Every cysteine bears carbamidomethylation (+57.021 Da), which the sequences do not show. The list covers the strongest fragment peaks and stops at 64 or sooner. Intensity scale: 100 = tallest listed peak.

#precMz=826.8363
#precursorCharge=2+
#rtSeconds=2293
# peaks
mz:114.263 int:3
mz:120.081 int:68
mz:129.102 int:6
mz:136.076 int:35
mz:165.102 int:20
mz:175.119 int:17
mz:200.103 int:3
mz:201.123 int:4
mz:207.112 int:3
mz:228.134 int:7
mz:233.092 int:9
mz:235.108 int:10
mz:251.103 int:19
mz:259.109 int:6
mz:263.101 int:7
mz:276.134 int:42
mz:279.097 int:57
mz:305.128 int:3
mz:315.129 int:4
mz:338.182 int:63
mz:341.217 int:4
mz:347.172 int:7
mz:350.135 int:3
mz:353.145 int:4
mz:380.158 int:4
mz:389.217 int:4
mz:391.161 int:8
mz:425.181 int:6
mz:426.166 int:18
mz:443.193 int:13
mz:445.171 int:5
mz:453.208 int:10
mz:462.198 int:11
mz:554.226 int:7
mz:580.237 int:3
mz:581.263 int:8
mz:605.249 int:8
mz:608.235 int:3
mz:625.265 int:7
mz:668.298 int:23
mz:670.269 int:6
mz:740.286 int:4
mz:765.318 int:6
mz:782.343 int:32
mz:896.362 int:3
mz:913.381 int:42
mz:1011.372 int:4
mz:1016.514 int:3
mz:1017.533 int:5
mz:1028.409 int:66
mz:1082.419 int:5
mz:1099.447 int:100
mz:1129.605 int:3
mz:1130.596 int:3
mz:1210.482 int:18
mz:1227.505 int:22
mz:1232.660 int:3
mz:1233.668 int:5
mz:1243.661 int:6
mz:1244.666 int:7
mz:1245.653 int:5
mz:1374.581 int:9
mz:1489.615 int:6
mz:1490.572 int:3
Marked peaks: 120.081 imm(F), 136.076 imm(Y), 175.119 y1+, 200.103 int QA, 235.108 int DF-CO, 251.103 a2+, 263.101 int DF, 276.134 int FQ, 279.097 b2+, 315.129 int QAD, 338.182 y2+, 347.172 int FQA, 391.161 int DFQ, 426.166 b3+, 445.171 int NSQD, 453.208 y3+, 462.198 int DFQA, 554.226 b4+, 581.263 y4+, 605.249 y10-H2O++, 608.235 b5-NH3+, 625.265 b5+, 668.298 y5+, 740.286 b6+, 765.318 y6-NH3+, 782.343 y6+, 896.362 y7-NH3+, 913.381 y7+, 1028.409 y8+, 1082.419 y9-NH3+, 1099.447 y9+, 1210.482 y10-NH3+, 1227.505 y10+, 1374.581 y11+
Possible sequences:
1. YDFQADMNSQDYR (0.99)
Modifications: none; Elemental formula: C70H97N19O26S; Monoisotopic mass: 1651.6573 Da; Backbone bonds with an ion: 11 of 12; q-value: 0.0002; From protein: Clathrin light chain (PSYICH_LOCUS816, A0A9P0CGU8); Position in protein: 72-84; Species: Psylliodes chrysocephalus; Precursor neutral mass: 1651.658 Da

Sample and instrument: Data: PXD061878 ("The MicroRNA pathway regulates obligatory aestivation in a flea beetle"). Taxon: Psylliodes chrysocephalus. The sample: material: whole body, adult females (pool of 4). The proteins had been digested by trypsin. The measurements used Q Exactive as the mass spectrometer and HCD for fragmentation.